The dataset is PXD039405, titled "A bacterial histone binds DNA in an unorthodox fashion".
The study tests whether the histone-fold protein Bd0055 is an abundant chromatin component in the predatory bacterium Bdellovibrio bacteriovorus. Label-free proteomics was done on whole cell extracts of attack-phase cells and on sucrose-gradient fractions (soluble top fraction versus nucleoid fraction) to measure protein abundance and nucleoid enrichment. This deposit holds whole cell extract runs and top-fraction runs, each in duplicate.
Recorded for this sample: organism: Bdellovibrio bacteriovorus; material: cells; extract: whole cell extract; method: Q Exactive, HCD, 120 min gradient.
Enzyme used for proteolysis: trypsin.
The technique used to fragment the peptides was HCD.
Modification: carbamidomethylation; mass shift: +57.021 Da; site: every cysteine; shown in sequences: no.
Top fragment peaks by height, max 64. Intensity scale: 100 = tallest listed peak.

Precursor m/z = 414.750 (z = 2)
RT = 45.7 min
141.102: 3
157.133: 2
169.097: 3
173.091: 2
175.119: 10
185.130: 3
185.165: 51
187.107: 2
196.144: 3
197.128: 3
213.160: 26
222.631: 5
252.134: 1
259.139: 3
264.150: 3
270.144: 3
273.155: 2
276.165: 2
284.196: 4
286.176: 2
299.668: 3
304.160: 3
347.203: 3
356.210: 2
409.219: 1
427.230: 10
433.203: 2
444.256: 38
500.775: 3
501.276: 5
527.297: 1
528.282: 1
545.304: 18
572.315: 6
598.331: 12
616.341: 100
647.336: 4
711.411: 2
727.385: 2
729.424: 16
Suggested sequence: VLATPATR
Match confidence: 99%
Modified residues: none
Molecular formula: C36H65N11O11
Calculated mass: 827.4865 Da
Bond coverage: 7 of 7
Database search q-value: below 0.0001
Observed mass: 827.485 Da
Explained peaks: PA-CO internal at 141.102 | LA-CO internal at 157.133 | PA internal at 169.097 | AT internal at 173.091 | y1 at 175.119 | LA internal at 185.130 | a2 at 185.165 | b2 at 213.160 | y4 2+ at 222.631 | ATP-H2O internal at 252.134 | y2-NH3 at 259.139 | y5-H2O 2+ at 264.150 | ATP internal at 270.144 | y5 2+ at 273.155 | y2 at 276.165 | b3 at 284.196 | LAT internal at 286.176 | y6-H2O 2+ at 299.668 | y3 at 347.203 | y7-H2O 2+ at 356.210 | y4-NH3 at 427.230 | y4 at 444.256 | y5-H2O at 527.297 | y5-NH3 at 528.282 | y5 at 545.304 | y6-H2O at 598.331 | y6 at 616.341 | y7-H2O at 711.411 | y7 at 729.424